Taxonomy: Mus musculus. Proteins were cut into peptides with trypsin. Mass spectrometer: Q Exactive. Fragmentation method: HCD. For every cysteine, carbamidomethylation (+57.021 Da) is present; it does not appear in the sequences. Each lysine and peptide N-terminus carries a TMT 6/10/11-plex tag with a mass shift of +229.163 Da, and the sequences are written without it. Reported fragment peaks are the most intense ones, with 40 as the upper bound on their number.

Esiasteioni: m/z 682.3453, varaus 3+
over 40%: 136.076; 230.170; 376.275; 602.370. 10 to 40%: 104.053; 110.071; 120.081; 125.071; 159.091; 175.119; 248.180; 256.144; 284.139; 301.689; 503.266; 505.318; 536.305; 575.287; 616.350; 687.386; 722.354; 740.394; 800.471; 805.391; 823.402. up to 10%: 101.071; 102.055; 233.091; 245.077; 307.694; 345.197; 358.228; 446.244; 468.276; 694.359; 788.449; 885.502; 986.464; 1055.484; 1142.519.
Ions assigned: 102.055 -> imm. E | 120.081 -> imm. F | 136.076 -> imm. Y | 159.091 -> imm. W | 230.170 -> tag ion | 256.144 -> internal PW-CO | 284.139 -> internal PW | 301.689 -> y3++ | 345.197 -> b1 | 376.275 -> y1 | 446.244 -> b2 | 505.318 -> y2 | 575.287 -> b3 | 602.370 -> y3 | 694.359 -> a4 | 722.354 -> b4 | 788.449 -> y4 | 805.391 -> b5-H2O | 823.402 -> b5 | 885.502 -> y5 | 986.464 -> b6 | 1055.484 -> b7-H2O | 1142.519 -> b8-H2O
Call: DTEFTYSSPWPEK
ID confidence: 99%
Mods: only the fixed ones
Elemental formula: C89[13C]8H139N17[15N]2O29
Calculated mass: 2044.0195 Da
Mass error: -2.7 ppm
Protein's organism: Mus musculus
Observed mass: 2044.014 Da
Residues the ladder does not order: none
Apparently also in the isolation window: TGDIALMDEQGFCK (3+, m/z 681.68): 503.266 -> b3 | 536.305 -> y2 | 616.350 -> b4 | 687.386 -> b5 | 740.394 -> y4 | 800.471 -> b6